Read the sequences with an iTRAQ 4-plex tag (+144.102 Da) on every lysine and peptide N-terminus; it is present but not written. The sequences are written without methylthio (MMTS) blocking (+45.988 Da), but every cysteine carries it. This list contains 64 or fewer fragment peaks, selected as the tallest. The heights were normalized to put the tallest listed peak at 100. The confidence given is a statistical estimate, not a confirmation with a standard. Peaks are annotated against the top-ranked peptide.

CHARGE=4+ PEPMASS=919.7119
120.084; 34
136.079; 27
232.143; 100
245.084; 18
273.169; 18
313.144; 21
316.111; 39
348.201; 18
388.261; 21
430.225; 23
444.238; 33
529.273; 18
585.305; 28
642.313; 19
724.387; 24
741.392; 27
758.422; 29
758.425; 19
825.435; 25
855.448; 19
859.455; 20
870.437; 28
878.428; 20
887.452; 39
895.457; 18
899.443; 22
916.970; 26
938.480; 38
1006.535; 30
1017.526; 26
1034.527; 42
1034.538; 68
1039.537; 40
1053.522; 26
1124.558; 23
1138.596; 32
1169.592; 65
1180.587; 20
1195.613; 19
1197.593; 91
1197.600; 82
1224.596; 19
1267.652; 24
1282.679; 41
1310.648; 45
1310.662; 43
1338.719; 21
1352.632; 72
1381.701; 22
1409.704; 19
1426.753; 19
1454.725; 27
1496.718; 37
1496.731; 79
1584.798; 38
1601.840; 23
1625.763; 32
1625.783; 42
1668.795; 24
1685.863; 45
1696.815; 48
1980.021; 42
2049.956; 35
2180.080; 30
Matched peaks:
m/z 120.084: Imm-F
m/z 232.143: y2
m/z 273.169: b1
m/z 316.111: ADE internal
m/z 444.238: b6 2+
m/z 741.392: b5-NH3
m/z 758.425: b5
m/z 870.437: b6-NH3
m/z 916.970: y17 2+
m/z 1006.535: a7
m/z 1017.526: b7-NH3
m/z 1034.538: b7
m/z 1039.537: y9-NH3
m/z 1180.587: b8-NH3
m/z 1197.600: b8
m/z 1267.652: y11-NH3
m/z 1282.679: a9
m/z 1310.648: b22 2+
m/z 1310.662: b9
m/z 1338.719: y12-NH3
m/z 1352.632: b23-NH3 2+
m/z 1381.701: b10
m/z 1409.704: b24 2+
m/z 1426.753: y13
m/z 1496.731: b11
m/z 1625.783: b12
m/z 1685.863: y16
m/z 1696.815: b13
m/z 1980.021: y18
m/z 2180.080: y20
Candidates:
- QLTRDEFYIADEAFFTGTAAEVTPIREIDGR (99%)
Mods: only the fixed ones
Chemical formula: C161[13C]3H251N42[15N]O53
Precursor error: -4.2 ppm
Intensity explained: 55%
Backbone bonds with an ion: 16 of 30
Protein match: Branched-chain-amino-acid aminotransferase (ilvE, A0A179BFF6)
Protein's organism: Acidithiobacillus ferrooxidans
Observed mass: 3674.818 Da
Order not shown by the fragments: L2-D5, T16-T18, A19-V22, T23-P24, I25-D29, G30-R31

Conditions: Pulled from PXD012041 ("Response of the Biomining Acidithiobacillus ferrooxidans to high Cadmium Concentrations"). The sample derives from Acidithiobacillus ferrooxidans ATCC 53993. The peptides come from proteins digested with trypsin. The mass spectrometer used for acquisition was TripleTOF 5600.